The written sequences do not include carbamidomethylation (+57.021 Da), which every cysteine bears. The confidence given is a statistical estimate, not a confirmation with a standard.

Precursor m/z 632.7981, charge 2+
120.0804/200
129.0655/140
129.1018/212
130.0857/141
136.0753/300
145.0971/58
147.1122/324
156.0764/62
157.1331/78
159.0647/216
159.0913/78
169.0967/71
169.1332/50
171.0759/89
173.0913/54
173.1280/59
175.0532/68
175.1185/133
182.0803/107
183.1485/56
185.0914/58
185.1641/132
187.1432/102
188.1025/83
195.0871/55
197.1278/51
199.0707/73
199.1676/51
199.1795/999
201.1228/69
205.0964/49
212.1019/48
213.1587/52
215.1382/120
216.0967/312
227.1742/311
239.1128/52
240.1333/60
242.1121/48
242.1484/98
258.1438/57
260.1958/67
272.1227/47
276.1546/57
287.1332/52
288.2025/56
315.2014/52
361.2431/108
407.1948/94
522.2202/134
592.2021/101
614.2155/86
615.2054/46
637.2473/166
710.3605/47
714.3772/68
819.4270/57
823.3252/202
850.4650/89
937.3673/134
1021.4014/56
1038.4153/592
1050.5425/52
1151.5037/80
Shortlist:
1. IITNWDDMEK - 99%
Modified residues: none | Calculated mass: 1263.5805 Da | Intensity explained: 54% | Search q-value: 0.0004 | Residues whose order the peaks leave open: none
Explained peaks:
120.0804/200 "unknown"
129.0655/140 "unknown"
129.1018/212 "y1-H2O"
130.0857/141 "y1-NH3"
136.0753/300 "unknown"
145.0971/58 "unknown"
147.1122/324 "y1"
156.0764/62 "unknown"
157.1331/78 "unknown"
159.0647/216 "unknown"
159.0913/78 "W immonium"
169.0967/71 "unknown"
169.1332/50 "unknown"
171.0759/89 "unknown"
173.0913/54 "unknown"
173.1280/59 "unknown"
175.0532/68 "unknown"
175.1185/133 "unknown"
182.0803/107 "unknown"
183.1485/56 "unknown"
185.0914/58 "unknown"
185.1641/132 "unknown"
187.1432/102 "internal-IT-CO"
188.1025/83 "internal-TN-CO"
195.0871/55 "unknown"
197.1278/51 "internal-IT-H2O"
199.0707/73 "unknown"
199.1676/51 "unknown"
199.1795/999 "a2"
201.1228/69 "unknown"
205.0964/49 "unknown"
212.1019/48 "unknown"
213.1587/52 "unknown"
215.1382/120 "internal-IT"
216.0967/312 "internal-TN"
227.1742/311 "b2"
239.1128/52 "unknown"
240.1333/60 "unknown"
242.1121/48 "unknown"
242.1484/98 "unknown"
258.1438/57 "y2-H2O"
260.1958/67 "unknown"
272.1227/47 "unknown"
276.1546/57 "y2"
287.1332/52 "unknown"
288.2025/56 "unknown"
315.2014/52 "unknown"
361.2431/108 "unknown"
407.1948/94 "y3"
522.2202/134 "y4"
592.2021/101 "unknown"
614.2155/86 "unknown"
615.2054/46 "unknown"
637.2473/166 "y5"
710.3605/47 "unknown"
714.3772/68 "unknown"
819.4270/57 "unknown"
823.3252/202 "y6"
850.4650/89 "unknown"
937.3673/134 "y7"
1021.4014/56 "unknown"
1038.4153/592 "y8"
1050.5425/52 "unknown"
1151.5037/80 "y9"

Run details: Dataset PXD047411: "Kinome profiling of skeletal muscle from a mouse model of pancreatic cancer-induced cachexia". Organism(s): Mus musculus. The sample: strain: C57BL/6J; material: quadriceps muscle; extract: multiplexed kinase inhibitor bead enrichment. Enzyme used for proteolysis: trypsin. Instrument and fragmentation method: Q Exactive HF, HCD.